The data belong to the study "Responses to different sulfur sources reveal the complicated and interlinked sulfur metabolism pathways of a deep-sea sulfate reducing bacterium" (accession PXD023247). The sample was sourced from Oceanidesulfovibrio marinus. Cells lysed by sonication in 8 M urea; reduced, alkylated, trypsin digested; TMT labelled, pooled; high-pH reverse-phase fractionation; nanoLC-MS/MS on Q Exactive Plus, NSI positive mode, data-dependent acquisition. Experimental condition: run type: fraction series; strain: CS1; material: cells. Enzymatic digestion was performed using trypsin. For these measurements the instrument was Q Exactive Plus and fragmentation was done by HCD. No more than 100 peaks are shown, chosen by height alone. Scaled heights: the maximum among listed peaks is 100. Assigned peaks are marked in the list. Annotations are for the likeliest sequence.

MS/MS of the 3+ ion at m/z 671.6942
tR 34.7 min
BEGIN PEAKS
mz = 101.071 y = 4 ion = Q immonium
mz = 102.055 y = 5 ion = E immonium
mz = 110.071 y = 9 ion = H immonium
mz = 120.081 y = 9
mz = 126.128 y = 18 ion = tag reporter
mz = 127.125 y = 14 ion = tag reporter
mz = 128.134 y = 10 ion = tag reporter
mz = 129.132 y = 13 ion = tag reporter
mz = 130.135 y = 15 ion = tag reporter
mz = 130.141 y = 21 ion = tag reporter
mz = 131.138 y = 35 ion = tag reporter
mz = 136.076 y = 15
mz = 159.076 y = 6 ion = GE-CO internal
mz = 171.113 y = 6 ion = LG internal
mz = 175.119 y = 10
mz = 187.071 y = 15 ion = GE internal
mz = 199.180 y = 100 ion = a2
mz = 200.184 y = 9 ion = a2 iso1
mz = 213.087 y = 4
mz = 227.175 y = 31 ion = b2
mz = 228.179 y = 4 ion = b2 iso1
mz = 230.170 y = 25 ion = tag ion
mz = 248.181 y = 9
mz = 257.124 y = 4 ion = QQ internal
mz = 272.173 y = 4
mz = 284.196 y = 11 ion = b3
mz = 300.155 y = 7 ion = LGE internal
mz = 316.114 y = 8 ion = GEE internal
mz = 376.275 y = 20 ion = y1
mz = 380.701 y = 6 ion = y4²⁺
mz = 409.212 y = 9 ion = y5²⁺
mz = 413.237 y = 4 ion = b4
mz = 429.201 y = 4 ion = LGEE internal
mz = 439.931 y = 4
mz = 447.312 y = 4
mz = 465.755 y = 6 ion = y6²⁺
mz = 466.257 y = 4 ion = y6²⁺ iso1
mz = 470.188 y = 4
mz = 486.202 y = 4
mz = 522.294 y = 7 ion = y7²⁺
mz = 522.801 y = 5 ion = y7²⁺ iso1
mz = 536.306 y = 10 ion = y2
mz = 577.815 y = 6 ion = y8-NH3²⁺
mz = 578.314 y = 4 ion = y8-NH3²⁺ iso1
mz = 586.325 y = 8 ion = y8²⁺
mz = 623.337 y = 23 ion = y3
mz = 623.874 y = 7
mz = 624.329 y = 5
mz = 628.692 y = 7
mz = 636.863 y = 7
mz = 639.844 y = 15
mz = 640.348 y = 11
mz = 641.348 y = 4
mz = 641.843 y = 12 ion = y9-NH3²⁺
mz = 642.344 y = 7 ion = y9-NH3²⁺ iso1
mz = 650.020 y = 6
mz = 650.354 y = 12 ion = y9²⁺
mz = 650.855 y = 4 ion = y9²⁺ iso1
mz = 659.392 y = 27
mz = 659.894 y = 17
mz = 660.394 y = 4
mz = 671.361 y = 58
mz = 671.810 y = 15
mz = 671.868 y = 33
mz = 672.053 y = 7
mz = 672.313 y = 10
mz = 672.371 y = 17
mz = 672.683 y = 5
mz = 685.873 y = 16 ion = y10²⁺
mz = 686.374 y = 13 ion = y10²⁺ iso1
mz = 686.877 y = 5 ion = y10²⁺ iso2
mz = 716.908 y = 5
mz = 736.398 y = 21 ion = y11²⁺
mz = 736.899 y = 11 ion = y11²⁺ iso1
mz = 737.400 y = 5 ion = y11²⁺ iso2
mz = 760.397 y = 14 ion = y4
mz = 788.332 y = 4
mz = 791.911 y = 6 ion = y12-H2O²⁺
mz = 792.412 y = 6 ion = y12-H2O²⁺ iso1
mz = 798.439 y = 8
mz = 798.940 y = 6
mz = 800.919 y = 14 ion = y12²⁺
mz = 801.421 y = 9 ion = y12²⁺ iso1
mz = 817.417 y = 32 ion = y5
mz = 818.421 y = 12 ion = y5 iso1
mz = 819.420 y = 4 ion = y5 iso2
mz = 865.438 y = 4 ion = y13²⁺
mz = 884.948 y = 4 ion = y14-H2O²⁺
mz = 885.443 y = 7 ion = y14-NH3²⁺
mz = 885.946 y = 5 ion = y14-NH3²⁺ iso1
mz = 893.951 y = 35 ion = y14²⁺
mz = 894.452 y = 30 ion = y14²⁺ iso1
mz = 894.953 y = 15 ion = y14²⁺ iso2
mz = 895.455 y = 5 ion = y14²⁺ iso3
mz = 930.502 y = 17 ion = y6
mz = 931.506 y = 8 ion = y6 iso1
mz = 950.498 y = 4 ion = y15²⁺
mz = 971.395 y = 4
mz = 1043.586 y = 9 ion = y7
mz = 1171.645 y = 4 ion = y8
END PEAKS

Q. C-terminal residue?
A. Lysine, i.e. K.

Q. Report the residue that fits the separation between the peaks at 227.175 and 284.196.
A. Measured gap 57.021 versus residue mass 57.021: a match to glycine (G).

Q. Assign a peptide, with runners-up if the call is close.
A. LLGEETAQQLLGHSC[Carbamidomethyl]K[TMT6plex]
Probability correct: 0.99
Alternative assignments: nothing close

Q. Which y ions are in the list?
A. y1, y2, y3, y4, y5, y6, y7, y8, y9, y10, y11, y12, y13, y14 and y15.